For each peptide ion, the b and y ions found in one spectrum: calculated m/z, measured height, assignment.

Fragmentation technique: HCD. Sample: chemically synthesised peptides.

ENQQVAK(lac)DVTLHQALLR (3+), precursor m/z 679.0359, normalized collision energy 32
175.119[28%] = y1
244.093[21%] = b2
288.203[18%] = y2
369.224[25%] = y6^2+
372.151[20%] = b3
401.287[8%] = y3
435.719[2%] = b7^2+
472.324[9%] = y4
476.290[34%] = y8^2+
500.210[6%] = b4
525.825[20%] = y9^2+
542.767[5%] = b9^2+
583.338[25%] = y10^2+
599.278[14%] = b5
600.383[31%] = y5
683.396[54%] = y11^2+
718.362[1%] = b12^2+
718.915[100%] = y12^2+
737.442[47%] = y6
768.449[54%] = y13^2+
832.478[15%] = y14^2+
850.526[25%] = y7
874.452[5%] = b15^2+
896.507[3%] = y15^2+
951.573[38%] = y8
953.529[2%] = y16^2+
1050.642[13%] = y9
1165.669[18%] = y10
1365.785[4%] = y11
1436.822[1%] = y12
1535.890[1%] = y13

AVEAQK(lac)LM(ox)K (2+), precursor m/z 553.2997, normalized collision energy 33
147.113[45%] = y1
171.113[100%] = b2
294.148[36%] = y2
300.155[23%] = b3
371.193[7%] = b4
403.726[3%] = y6^2+
407.232[36%] = y3
499.251[5%] = b5
607.348[34%] = y4
735.407[22%] = y5
806.444[64%] = y6
935.487[97%] = y7

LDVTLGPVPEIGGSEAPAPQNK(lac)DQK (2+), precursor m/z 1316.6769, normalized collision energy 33
147.113[15%] = y1
929.469[100%] = y7
1097.559[76%] = y9
1168.596[24%] = y10
1498.713[37%] = y14
1837.893[30%] = y17

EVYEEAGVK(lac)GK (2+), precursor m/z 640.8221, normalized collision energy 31
147.113[33%] = y1
204.134[100%] = y2
229.118[21%] = b2
404.250[32%] = y3
503.319[1%] = y4
521.224[1%] = b4
560.340[22%] = y5
567.769[2%] = b10^2+
631.377[13%] = y6
721.304[1%] = b6
760.420[26%] = y7
778.325[2%] = b7
889.463[10%] = y8
1052.526[18%] = y9
1151.594[1%] = y10

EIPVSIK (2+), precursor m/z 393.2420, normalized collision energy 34
147.113[92%] = y1
243.134[8%] = b2
260.197[29%] = y2
272.179[65%] = y5^2+
347.229[97%] = y3
446.297[59%] = y4
543.350[100%] = y5

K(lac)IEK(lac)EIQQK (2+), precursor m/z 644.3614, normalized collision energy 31
147.113[10%] = y1
275.171[9%] = y2
314.207[15%] = b2
322.187[1%] = b4^2+
386.708[1%] = b5^2+
403.230[7%] = y3
443.250[12%] = b3
487.761[1%] = y7^2+
516.314[10%] = y4
544.303[1%] = y8^2+
571.309[1%] = b8^2+
643.366[4%] = b4
645.357[100%] = y5
772.409[6%] = b5
845.473[13%] = y6
885.493[2%] = b6
974.515[39%] = y7
1013.551[1%] = b7
1087.599[7%] = y8
1141.610[1%] = b8

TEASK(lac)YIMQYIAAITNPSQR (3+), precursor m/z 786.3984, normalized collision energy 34
175.119[43%] = y1
231.098[7%] = b2
295.145[5%] = b5^2+
302.135[4%] = b3
303.178[4%] = y2
390.210[3%] = y3
487.262[53%] = y4
601.305[40%] = y5
702.353[100%] = y6

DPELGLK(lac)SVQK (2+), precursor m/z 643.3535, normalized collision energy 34
147.113[44%] = y1
213.087[50%] = b2
275.171[17%] = y2
342.130[89%] = b3
374.240[15%] = y3
455.214[8%] = b4
461.272[25%] = y4
512.235[17%] = b5
661.388[28%] = y5
774.472[12%] = y6
831.493[100%] = y7
944.578[49%] = y8
1073.620[18%] = y9

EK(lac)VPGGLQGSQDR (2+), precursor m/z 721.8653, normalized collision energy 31
175.119[50%] = y1
290.146[2%] = y2
330.166[100%] = b2
402.204[1%] = y7^2+
418.204[1%] = y3
429.234[32%] = b3
505.237[6%] = y4
507.752[34%] = y10^2+
526.287[1%] = b4
557.286[1%] = y11^2+
562.258[22%] = y5
577.296[5%] = b11^2+
657.344[1%] = y12^2+
690.317[15%] = y6
753.414[1%] = b7
803.401[1%] = y7
860.422[5%] = y8
917.444[9%] = y9
1014.496[93%] = y10
1113.565[15%] = y11
1268.612[1%] = b12